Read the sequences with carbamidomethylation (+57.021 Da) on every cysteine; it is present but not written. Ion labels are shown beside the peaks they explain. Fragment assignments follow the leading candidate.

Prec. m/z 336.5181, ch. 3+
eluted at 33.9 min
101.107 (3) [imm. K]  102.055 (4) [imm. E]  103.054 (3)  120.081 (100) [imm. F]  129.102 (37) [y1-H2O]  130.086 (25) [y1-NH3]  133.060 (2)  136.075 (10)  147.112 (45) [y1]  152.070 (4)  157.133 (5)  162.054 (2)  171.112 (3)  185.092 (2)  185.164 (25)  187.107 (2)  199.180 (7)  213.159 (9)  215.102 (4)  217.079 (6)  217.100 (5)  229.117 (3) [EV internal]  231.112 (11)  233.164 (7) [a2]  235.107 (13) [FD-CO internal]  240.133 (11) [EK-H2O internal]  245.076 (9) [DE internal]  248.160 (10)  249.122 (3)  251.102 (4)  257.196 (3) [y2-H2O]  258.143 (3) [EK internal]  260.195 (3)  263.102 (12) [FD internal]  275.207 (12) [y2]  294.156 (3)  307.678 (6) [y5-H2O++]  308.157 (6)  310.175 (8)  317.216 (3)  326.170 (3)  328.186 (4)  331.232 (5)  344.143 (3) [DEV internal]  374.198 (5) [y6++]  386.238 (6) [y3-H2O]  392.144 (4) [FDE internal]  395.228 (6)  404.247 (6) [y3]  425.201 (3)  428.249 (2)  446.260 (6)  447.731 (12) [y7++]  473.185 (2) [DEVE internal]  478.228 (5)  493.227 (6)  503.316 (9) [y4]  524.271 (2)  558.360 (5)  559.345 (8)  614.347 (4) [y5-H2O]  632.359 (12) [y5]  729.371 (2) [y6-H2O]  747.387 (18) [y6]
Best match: LFDEVEKK (confident)
Elemental formula: C46H74N10O15
Monoisotopic mass: 1006.5335 Da
Share of listed intensity explained: 66%
Cleavages seen: 7 of 7
Protein match: Adenosine 5'-phosphosulfate reductase (AXG93_960s1440, A0A176VIG3)
Protein's organism: Marchantia polymorpha

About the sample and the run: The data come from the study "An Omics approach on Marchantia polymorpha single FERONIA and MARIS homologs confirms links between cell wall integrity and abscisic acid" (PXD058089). Source organism: Marchantia polymorpha. The sample: run type: fraction series; material: thallus with rhizoids; pooled conditions: Tak-1, Tak-2, Mpfer-1, Mpmri-1; extract: strong cation exchange fractionation; fraction: SCX fraction 7. Digest: trypsin. Instrument: Q Exactive Plus (fragmentation by HCD).